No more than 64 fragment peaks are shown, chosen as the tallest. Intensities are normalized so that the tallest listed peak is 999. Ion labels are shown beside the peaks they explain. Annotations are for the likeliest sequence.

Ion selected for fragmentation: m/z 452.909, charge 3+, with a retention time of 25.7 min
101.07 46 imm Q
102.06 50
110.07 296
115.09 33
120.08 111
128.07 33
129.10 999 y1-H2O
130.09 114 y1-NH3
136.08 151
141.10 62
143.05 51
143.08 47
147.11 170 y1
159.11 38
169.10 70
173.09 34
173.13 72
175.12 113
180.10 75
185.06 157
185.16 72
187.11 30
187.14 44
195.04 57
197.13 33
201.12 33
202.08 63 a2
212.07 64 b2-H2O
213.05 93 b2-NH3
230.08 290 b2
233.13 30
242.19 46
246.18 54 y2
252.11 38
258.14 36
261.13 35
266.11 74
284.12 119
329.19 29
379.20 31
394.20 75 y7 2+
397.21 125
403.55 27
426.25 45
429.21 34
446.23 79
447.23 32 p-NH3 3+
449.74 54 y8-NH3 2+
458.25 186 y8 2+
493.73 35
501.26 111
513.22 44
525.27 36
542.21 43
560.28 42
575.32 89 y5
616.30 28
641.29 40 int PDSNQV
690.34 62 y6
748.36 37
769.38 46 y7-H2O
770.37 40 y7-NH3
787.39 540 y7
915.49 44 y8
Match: DNVIKPDSNQVK
ID confidence: 99%
Monoisotopic mass: 1355.7045 Da
Intensity explained: 53%
Cleavages seen: 7 of 11
Source protein: Zinc finger protein swm (swm, Q9VIV2)
Protein positions: 128-139
Precursor neutral mass: 1355.705 Da
Residues whose order the peaks leave open: D1-N2, V3-I4, S8-Q10

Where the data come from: Sample origin: Drosophila melanogaster. The proteins were cleaved with trypsin. MS2 spectra: HCD, acquired on Q Exactive.